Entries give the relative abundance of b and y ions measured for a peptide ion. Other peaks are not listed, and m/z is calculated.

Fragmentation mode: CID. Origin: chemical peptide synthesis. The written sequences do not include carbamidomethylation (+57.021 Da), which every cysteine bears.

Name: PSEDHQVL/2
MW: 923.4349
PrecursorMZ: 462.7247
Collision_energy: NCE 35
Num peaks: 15
185.092 3 b2
231.170 7 y2
283.614 1 b5^2+
314.135 1 b3
347.643 78 b6^2+
359.229 2 y3
397.177 100 b7^2+
429.162 4 b4
496.288 3 y4
566.221 12 b5
611.315 2 y5
694.279 21 b6
740.357 5 y6
793.348 8 b7
827.389 7 y7

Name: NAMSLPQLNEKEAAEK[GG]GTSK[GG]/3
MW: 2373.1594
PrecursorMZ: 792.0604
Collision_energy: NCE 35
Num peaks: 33
253.632 1 y4^2+
261.156 3 y1
317.128 9 b3
348.188 4 y2
404.160 4 b4
449.235 2 y3
506.257 8 y4
517.244 7 b5
638.828 2 y10^2+
678.335 1 b12^2+
703.350 3 y11^2+
713.853 3 b13^2+
742.355 3 b7
748.395 14 y5
749.372 6 b14^2+
760.371 7 y12^2+
813.893 1 b15^2+
816.913 3 y13^2+
855.439 2 b8
877.437 6 y6
880.942 2 y14^2+
929.469 100 y15^2+
934.962 11 b16^2+
948.474 6 y7
963.473 4 b17^2+
986.011 16 y16^2+
1013.997 6 b18^2+
1019.512 3 y8
1029.527 54 y17^2+
1057.513 9 b19^2+
1095.047 37 y18^2+
1130.566 2 y19^2+
1148.554 1 y9

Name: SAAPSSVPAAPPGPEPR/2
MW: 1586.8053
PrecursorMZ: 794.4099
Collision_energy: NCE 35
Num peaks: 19
272.172 1 y2
327.166 2 b4
501.230 2 b6
555.289 1 y5
600.299 24 b7
652.341 2 y6
679.857 22 y14^2+
715.375 9 y15^2+
749.394 49 y7
750.894 24 y16^2+
768.389 2 b9
820.431 4 y8
839.426 21 b10
891.468 1 y9
988.521 100 y10
1087.589 4 y11
1174.621 2 y12
1316.648 1 b15
1358.706 1 y14

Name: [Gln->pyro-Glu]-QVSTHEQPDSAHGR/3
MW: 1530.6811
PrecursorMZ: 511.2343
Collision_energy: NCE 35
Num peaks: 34
175.119 6 y1
185.103 15 y3^2+
211.108 1 b2
220.622 4 y4^2+
232.140 15 y2
264.138 38 y5^2+
298.140 2 b3
369.199 45 y3
370.178 100 y7^2+
397.177 2 b7^2+
434.207 4 y8^2+
440.236 20 y4
445.704 3 b8^2+
498.728 31 y9^2+
503.217 13 b9^2+
527.268 55 y5
536.246 9 b5
546.733 5 b10^2+
567.258 36 y10^2+
582.252 4 b11^2+
617.782 7 y11^2+
642.295 27 y6
650.781 11 b12^2+
661.298 14 y12^2+
665.289 21 b6
679.292 5 b13^2+
739.348 42 y7
793.348 94 b7
867.407 2 y8
890.400 1 b8
996.449 1 y9
1005.427 18 b9
1092.459 2 b10
1163.496 2 b11

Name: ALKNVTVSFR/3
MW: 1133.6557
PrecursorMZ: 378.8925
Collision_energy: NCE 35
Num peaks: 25
157.115 8 b3^2+
175.119 6 y1
185.128 12 b2
205.113 7 y3^2+
214.137 3 b4^2+
254.648 23 y4^2+
263.671 1 b5^2+
305.171 28 y5^2+
313.223 2 b3
314.195 89 b6^2+
322.187 14 y2
354.706 48 y6^2+
363.729 24 b7^2+
407.245 4 b8^2+
409.219 83 y3
411.727 3 y7^2+
427.266 2 b4
475.775 31 y8^2+
480.779 1 b9^2+
508.288 100 y4
526.335 14 b5
532.317 4 y9^2+
609.336 14 y5
627.382 17 b6
726.451 3 b7

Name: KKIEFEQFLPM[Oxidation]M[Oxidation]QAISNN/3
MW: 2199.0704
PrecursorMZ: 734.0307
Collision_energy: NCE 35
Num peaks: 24
334.136 4 y3
370.281 1 b3
388.221 1 b6^2+
452.250 3 b7^2+
499.324 1 b4
518.257 1 y5
525.785 13 b8^2+
582.327 100 b9^2+
630.853 2 b10^2+
646.315 4 y6
704.371 4 b11^2+
775.435 3 b6
793.351 1 y7
841.918 2 b13^2+
877.436 12 b14^2+
903.493 2 b7
933.978 64 b15^2+
977.494 17 b16^2+
1034.516 20 b17^2+
1036.495 2 y17^2+
1037.439 34 y9
1050.562 1 b8
1150.523 5 y10
1163.646 2 b9

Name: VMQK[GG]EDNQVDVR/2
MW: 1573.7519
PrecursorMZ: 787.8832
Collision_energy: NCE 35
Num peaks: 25
231.116 2 b2
274.187 64 y2
359.175 6 b3
389.214 34 y3
480.216 1 b7^2+
487.731 4 y8^2+
488.283 25 y4
544.245 2 b8^2+
601.313 23 b4
608.799 10 y9^2+
616.341 17 y5
651.293 1 b10^2+
672.829 28 y10^2+
700.827 1 b11^2+
730.355 100 b5
738.349 24 y11^2+
845.382 65 b6
959.425 6 b7
974.454 53 y8
1087.484 15 b8
1186.552 27 b9
1216.592 25 y9
1301.579 61 b10
1344.650 2 y10
1400.647 21 b11

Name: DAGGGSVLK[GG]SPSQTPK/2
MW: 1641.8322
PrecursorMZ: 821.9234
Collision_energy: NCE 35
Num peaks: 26
244.166 3 y2
301.114 1 b4
345.213 5 y3
358.136 2 b5
445.168 2 b6
473.272 2 y4
542.275 4 b11^2+
544.236 8 b7
550.309 5 y9^2+
560.304 3 y5
599.843 3 y10^2+
643.359 3 y11^2+
657.357 54 y6
671.870 4 y12^2+
700.344 6 b14^2+
728.891 14 y14^2+
744.389 100 y7
764.410 32 y15^2+
899.458 34 b9
986.527 61 y8
1099.611 44 y9
1198.679 10 y10
1285.711 3 y11
1298.634 5 b13
1342.733 1 y12
1399.754 8 y13

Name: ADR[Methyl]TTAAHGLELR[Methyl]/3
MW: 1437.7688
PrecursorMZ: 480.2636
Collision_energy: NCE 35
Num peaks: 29
187.071 3 b2
189.135 5 y1
229.622 2 b4^2+
280.145 1 b5^2+
301.187 1 y5^2+
302.219 38 y2
315.664 2 b6^2+
351.182 3 b7^2+
357.188 2 b3
369.716 51 y6^2+
405.235 54 y7^2+
419.712 41 b8^2+
431.261 14 y3
440.754 6 y8^2+
448.223 53 b9^2+
458.236 21 b4
491.277 10 y9^2+
504.765 13 b10^2+
541.801 10 y10^2+
544.345 17 y4
559.283 4 b5
569.286 40 b11^2+
601.367 100 y5
625.828 8 b12^2+
626.860 12 y11^2+
630.321 11 b6
684.373 3 y12^2+
701.358 59 b7
738.426 8 y6

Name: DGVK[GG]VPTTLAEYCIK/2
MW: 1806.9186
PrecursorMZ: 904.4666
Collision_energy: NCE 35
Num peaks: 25
272.124 1 b3
420.228 1 y3
499.255 2 y8^2+
514.262 6 b4
549.779 1 y9^2+
583.291 4 y4
613.330 33 b5
710.383 1 b6
712.333 3 y5
768.908 15 y12^2+
774.872 2 b13^2+
783.371 6 y6
811.431 1 b7
818.442 4 y13^2+
831.414 1 b14^2+
846.953 15 y14^2+
896.455 3 y7
997.502 3 y8
1025.563 3 b9
1096.600 2 b10
1098.550 2 y9
1195.603 100 y10
1225.642 2 b11
1294.671 23 y11
1388.706 1 b12